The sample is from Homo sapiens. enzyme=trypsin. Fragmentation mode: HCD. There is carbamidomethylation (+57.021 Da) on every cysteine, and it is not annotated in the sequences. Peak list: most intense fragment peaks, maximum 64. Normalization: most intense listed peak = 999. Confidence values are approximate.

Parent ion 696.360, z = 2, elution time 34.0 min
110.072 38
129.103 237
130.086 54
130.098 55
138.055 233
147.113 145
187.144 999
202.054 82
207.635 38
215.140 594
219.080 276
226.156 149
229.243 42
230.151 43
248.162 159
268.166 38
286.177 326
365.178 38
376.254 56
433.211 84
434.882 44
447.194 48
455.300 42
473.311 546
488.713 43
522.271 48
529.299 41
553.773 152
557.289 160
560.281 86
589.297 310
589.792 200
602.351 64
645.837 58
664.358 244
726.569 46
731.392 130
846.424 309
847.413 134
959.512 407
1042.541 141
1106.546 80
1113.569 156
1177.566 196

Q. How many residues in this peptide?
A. Its length is 12 residues.

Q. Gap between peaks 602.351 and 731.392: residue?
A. Peak-to-peak difference 129.041; matches glutamate (E), residue mass 129.043.

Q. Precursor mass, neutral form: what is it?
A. 1390.705 Da; that is (m/z − 1.00728) times 2.

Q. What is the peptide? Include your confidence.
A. TLAM(ox)LDEEPKTK (very high)

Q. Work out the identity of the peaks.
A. {"y1-H2O": 129.10, "y1-NH3": 130.09, "y1": 147.11, "a2": 187.14, "b2": 215.14, "internal AM(ox)": 219.08, "internal PK": 226.16, "y2-H2O": 230.15, "y2": 248.16, "b3-H2O": 268.17, "b3": 286.18, "y3": 376.25, "b4": 433.21, "internal AM(ox)LD": 447.19, "y4-H2O": 455.30, "y4": 473.31, "y9^2": 553.77, "y10^2": 589.30, "y5": 602.35, "y11^2": 645.84, "precursor-CH4SO^2": 664.36, "y6": 731.39, "y7": 846.42, "y8": 959.51, "y9-CH4SO": 1042.54, "y9": 1106.55, "y10": 1177.57}

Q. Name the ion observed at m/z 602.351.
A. m/z 602.351 is y5: the last 5 residues (EPKTK), charge 1+.

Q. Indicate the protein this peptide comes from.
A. Replication factor C subunit 1 (RFC1, P35251), residues 228 to 239.

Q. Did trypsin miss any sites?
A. It contains 1, located after K10.